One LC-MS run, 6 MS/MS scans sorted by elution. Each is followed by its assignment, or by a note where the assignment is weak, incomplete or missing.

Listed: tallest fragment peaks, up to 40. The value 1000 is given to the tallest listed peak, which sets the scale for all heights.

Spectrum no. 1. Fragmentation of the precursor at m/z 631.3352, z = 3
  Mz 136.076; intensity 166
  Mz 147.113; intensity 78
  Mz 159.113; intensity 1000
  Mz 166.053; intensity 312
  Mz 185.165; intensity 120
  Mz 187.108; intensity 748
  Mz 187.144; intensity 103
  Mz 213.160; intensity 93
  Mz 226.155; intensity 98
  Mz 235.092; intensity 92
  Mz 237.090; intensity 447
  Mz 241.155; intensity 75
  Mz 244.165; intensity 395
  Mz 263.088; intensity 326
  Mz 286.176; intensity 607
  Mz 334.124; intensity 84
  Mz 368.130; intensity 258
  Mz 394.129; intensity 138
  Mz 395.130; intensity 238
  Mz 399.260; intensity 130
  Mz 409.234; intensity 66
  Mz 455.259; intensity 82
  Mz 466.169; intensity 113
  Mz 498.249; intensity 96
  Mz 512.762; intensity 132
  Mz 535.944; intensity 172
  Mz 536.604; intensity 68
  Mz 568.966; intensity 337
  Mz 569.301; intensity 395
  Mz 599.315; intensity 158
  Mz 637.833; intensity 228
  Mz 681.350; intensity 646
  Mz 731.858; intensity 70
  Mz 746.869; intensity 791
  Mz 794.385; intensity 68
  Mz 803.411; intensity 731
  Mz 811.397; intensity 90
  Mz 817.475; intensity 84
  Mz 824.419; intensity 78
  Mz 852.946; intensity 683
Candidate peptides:
* SVVLMSHLGRPDGSPNPK with an M+1 precursor - 0.99
Interpreted peaks: 147.113: y1; 159.113: a2; 185.165: int VL-CO; 187.108: b2; 213.160: int VL; 226.155: y2-H2O; 244.165: y2; 286.176: b3; 399.260: b4; 455.259: y4; 512.762: y10++; 535.944: y15+++; 568.966: y16+++; 569.301: y11++; 599.315: y6; 637.833: y12++; 681.350: y13++; 746.869: y14++; 803.411: y15++; 811.397: y8; 824.419: b16++; 852.946: y16++

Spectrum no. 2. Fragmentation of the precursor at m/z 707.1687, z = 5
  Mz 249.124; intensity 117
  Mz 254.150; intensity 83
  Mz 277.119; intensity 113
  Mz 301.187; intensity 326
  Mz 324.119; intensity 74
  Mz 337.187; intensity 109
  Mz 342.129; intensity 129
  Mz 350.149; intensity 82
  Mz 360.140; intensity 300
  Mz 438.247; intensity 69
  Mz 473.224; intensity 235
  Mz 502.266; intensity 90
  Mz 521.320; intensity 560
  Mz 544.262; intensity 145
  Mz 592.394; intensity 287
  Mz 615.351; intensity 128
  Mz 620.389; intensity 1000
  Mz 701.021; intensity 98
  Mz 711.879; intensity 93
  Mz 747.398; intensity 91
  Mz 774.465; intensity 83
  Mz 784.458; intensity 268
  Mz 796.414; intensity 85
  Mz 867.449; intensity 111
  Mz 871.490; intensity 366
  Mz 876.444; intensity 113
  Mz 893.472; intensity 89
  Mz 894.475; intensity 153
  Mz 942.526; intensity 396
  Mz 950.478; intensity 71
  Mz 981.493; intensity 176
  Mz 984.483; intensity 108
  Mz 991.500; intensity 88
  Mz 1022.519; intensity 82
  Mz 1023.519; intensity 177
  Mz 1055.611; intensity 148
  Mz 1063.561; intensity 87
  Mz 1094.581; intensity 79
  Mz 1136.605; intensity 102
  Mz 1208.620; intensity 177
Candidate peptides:
* RVPPAVPGVTFLSGGQSEEEATINLNAMNLHPGK with an M+1 precursor - 0.90
Interpreted peaks: 249.124: int TF; 254.150: int VPG; 301.187: y3; 438.247: y4; 502.266: int PGVTF; 521.320: b5; 592.394: a6; 615.351: int PGVTFL; 620.389: b6; 711.879: y13++; 747.398: y14++; 774.465: b8; 796.414: y7; 867.449: y8; 876.444: y16++; 981.493: y9; 984.483: y18++; 1094.581: y10; 1208.620: y11

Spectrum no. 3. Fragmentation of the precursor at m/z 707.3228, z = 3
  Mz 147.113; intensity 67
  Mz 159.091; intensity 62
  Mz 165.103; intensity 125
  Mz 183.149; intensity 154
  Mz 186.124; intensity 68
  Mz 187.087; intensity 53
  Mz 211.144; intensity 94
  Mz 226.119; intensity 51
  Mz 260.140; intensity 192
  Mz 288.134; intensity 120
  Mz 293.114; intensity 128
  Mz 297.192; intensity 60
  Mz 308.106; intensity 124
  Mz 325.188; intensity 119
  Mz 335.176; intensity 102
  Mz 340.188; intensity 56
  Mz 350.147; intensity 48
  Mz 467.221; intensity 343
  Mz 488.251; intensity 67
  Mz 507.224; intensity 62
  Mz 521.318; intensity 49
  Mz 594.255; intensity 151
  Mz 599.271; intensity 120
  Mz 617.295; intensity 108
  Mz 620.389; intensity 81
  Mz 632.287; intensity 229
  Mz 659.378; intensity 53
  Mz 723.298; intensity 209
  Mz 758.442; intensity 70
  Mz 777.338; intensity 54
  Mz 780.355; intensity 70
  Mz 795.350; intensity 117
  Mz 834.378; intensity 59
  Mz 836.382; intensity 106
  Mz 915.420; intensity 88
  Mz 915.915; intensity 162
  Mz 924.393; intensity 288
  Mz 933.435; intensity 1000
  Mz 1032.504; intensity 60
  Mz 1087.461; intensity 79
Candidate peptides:
* FC[Carbamidomethyl]PAGVYEYVPLESGDGMK with an M+1 precursor - 0.99
Interpreted peaks: 147.113: y1; 183.149: int PL-CO; 211.144: int PL; 226.119: int PAG; 293.114: int YE; 308.106: b2; 325.188: int PAGV; 335.176: y3; 340.188: int PLE; 467.221: y9++; 488.251: int PAGVY; 507.224: y5; 594.255: y6; 599.271: int PLESGD; 617.295: int PAGVYE; 632.287: b6; 723.298: y7; 777.338: b7-H2O; 795.350: b7; 836.382: y8; 915.420: y9-H2O; 924.393: b8; 933.435: y9; 1032.504: y10; 1087.461: b9

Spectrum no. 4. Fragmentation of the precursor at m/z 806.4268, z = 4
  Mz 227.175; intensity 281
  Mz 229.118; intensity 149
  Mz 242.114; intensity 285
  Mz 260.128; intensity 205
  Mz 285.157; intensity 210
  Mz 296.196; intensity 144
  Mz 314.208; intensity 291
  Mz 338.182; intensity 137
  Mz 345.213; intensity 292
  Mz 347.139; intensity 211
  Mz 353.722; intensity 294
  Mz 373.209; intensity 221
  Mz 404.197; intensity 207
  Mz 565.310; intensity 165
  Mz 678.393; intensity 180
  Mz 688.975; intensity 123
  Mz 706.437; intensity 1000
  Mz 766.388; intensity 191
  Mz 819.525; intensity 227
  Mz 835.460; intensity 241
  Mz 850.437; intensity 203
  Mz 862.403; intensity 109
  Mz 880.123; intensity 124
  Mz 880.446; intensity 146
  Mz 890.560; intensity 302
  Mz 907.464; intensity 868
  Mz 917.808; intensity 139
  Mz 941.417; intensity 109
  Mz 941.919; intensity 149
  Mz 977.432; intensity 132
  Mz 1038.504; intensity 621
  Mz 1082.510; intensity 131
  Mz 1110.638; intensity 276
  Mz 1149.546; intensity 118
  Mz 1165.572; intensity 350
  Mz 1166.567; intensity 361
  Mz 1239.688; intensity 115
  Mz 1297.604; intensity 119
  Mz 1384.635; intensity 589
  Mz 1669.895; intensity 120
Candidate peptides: not identified

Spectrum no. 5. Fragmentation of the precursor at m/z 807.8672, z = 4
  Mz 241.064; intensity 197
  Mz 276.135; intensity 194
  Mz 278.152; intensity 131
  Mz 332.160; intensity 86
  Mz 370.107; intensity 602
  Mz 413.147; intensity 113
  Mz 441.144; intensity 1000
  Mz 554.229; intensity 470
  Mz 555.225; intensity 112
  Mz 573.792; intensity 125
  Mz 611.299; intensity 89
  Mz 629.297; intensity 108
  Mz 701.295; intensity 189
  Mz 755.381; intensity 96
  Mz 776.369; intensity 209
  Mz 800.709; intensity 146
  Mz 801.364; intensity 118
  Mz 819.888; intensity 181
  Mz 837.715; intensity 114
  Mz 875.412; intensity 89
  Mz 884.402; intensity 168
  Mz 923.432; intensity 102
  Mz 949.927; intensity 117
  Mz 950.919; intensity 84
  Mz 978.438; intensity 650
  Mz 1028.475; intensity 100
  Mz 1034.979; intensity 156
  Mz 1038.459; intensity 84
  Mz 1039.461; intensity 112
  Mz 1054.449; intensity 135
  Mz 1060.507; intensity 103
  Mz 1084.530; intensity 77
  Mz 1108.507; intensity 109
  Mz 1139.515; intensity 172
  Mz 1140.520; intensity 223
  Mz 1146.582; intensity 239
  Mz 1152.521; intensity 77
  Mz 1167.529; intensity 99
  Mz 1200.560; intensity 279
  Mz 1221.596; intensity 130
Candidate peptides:
* C[Pyro-carbamidomethyl]PEALFQPSFLGMESC[Carbamidomethyl]GIHETVYNSIMK - 0.75
Interpreted peaks: 241.064: b2; 276.135: int FQ; 278.152: y2; 332.160: int PSF; 370.107: b3; 413.147: a4; 441.144: b4; 554.229: b5; 611.299: y10++; 701.295: b6; 755.381: y6; 776.369: y13++; 800.709: y21+++; 819.888: y14++; 875.412: y15-H2O++; 884.402: y15++; 949.927: y16++; 978.438: y17++; 1034.979: y18++; 1084.530: y9; 1108.507: y19++; 1200.560: y21++; 1221.596: y10

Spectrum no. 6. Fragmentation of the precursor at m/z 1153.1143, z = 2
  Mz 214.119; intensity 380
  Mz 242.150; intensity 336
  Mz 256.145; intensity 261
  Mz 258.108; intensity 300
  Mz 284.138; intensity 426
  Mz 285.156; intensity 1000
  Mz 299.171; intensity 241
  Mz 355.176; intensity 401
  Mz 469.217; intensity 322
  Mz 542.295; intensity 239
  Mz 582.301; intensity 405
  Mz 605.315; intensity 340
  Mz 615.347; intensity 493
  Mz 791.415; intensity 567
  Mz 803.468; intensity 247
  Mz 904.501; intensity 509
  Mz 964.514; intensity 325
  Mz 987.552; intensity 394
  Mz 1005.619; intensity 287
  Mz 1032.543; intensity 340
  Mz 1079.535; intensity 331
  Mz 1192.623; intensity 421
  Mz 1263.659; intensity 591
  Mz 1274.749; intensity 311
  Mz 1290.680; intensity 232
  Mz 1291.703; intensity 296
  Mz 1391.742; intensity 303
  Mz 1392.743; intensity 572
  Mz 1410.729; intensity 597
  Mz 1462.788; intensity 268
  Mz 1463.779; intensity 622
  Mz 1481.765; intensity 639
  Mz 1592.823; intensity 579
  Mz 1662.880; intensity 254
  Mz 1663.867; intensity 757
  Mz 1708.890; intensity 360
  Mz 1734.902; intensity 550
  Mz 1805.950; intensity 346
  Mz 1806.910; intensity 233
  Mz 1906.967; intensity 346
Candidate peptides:
* VNALTAAAEATC[Carbamidomethyl]LILSVDETIK with an M+2 precursor - 0.90
Interpreted peaks: 214.119: b2; 285.156: b3; 299.171: int NAL; 605.315: y5; 791.415: y7; 904.501: y8; 1391.742: y12; 1392.743: y12 iso1; 1462.788: y13

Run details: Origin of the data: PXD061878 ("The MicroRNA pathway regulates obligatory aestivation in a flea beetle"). The sample originates from Psylliodes chrysocephalus. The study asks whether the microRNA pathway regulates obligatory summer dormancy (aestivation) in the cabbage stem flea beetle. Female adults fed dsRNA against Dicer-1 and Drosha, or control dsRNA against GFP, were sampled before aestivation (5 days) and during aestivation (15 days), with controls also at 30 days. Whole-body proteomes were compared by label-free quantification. Proteins were cut into peptides with trypsin. The instrument was Q Exactive, and the fragmentation method was HCD.